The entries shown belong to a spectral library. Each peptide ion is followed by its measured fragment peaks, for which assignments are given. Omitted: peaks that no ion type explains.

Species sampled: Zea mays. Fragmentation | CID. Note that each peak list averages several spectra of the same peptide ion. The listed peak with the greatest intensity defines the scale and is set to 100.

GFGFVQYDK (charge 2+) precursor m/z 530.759
425.20 22 y3
508.26 8 b5
535.24 21 y4-H2O
536.23 8 y4-NH3
553.25 29 y4
652.32 59 y5
856.41 100 y7
Confidence: secure

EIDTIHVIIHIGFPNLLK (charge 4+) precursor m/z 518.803
325.18 23 internal-PNL
346.17 19 b6-H2O 2+
467.22 25 internal-DTIH
576.34 27 y10 2+
584.37 44 y5
610.68 16 y16 3+
648.37 22 y17 3+
662.37 17 b12-H2O 2+
682.42 29 y12 2+
682.91 20 y12 2+ M+1
731.44 25 y6
771.44 22 y7-NH3
788.46 100 y7
793.46 31 b14 2+
901.53 39 y8
1038.60 21 y9
Confidence: secure

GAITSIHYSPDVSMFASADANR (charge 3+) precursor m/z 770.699
348.15 10 internal-YSP
360.19 9 y3
475.22 12 y4
546.25 27 y5
571.77 9 b11 2+
621.30 11 b12 2+
633.29 82 y6
655.81 13 b13-H2O 2+
664.82 18 b13 2+
680.37 10 b7
686.31 6 y7-H2O
687.30 6 y7-NH3
704.32 100 y7
833.38 6 y8-H2O
843.43 12 b8
851.39 70 y8
930.45 22 b9
982.43 15 y9
1069.46 21 y10
1142.53 20 b11
1241.61 6 b12
1310.62 7 b13-H2O
1328.63 9 b13
1329.65 7 b13 M+1
Confidence: secure